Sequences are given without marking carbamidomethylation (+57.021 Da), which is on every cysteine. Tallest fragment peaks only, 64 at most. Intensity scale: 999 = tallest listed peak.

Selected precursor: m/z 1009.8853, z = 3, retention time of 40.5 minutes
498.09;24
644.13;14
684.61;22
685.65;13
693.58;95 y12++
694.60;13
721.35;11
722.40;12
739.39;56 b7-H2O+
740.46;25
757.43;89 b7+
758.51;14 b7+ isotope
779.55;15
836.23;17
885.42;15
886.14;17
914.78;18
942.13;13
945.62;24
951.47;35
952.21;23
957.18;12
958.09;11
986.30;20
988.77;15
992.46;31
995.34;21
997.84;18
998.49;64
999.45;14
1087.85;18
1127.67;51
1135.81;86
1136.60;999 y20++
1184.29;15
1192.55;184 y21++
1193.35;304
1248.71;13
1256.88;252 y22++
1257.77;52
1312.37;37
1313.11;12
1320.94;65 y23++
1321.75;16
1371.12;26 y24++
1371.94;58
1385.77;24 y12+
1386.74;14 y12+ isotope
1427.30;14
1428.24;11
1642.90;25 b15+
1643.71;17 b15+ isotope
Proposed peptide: ASQTQKIPYQLVIGDQELLNGTVTVRR (confidence 0.90)
Chemical formula: C132H223N39O42; Monoisotopic mass: 3026.6513 Da; Precursor error: -5.7 ppm; Cleavages seen: 6 of 26; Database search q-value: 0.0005; From protein: Threonine--tRNA ligase (thrS, A0A2T5IQX5); Position in protein: 592-618; Protein's organism: Trichococcus patagoniensis; Observed mass: 3026.634 Da; Order not shown by the fragments: A1-Q3, P8-D15, Q16-R27

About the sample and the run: Material from Trichococcus patagoniensis was analysed. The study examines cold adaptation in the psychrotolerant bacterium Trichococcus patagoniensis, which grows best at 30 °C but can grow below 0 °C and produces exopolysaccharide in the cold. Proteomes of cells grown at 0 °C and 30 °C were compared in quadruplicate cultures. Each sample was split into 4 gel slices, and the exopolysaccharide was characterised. Proteolytic enzyme: trypsin. Spectra were acquired by CID fragmentation; the instrument was LTQ Orbitrap. MS2 resolution: low (0.5 m/z tolerance).